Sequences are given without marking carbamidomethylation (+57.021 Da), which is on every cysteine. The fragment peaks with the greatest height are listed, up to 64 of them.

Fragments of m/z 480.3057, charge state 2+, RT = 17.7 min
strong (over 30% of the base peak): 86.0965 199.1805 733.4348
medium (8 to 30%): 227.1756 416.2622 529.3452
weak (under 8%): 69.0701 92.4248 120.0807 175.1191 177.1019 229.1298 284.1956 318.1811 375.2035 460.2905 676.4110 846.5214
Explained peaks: y1 175.1191, y4 416.2622, y5 529.3452, y6 676.4110, y7 733.4348, y8 846.5214, b2 227.1756, b3 284.1956, y2-NH3 229.1298, a2 199.1805, internal IGF 318.1811, internal GFLG 375.2035, immonium L/I 86.0965, immonium F 120.0807
Ranked matches: {"LIGFLGLAR": 0.99}
PTMs: none | Elemental formula: C46H78N12O10 | Theoretical neutral mass: 958.5964 Da | Error: +0.5 ppm | Matched intensity: 97% | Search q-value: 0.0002 | From protein: Large ribosomal subunit assembly factor BipA (bipA, O25225) | Species: Helicobacter pylori | Observed mass: 958.597 Da

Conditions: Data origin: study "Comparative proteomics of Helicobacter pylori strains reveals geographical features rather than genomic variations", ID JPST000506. Recorded for this sample: organism: Helicobacter pylori. Protein cleavage by trypsin.